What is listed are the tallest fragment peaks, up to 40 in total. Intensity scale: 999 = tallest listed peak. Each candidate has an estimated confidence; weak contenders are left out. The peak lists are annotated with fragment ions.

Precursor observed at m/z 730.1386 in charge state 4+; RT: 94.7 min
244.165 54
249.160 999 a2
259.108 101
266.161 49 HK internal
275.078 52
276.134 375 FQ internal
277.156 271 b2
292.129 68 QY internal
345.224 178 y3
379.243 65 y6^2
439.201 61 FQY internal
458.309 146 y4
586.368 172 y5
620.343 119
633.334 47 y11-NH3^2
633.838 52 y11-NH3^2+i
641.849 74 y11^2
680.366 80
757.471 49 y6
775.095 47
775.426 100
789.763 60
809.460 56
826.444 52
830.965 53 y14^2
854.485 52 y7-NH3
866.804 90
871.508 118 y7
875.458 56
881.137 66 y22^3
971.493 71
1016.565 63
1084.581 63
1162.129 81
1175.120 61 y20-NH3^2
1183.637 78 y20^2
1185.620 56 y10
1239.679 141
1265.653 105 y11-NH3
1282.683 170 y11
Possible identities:
1. YIFQYQSDVIHKIPNEANK(carb)QIGLR [about even]

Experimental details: Organism(s): Nematostella vectensis. Digestion of the proteins employed trypsin. Instrument and fragmentation method: Q Exactive, HCD.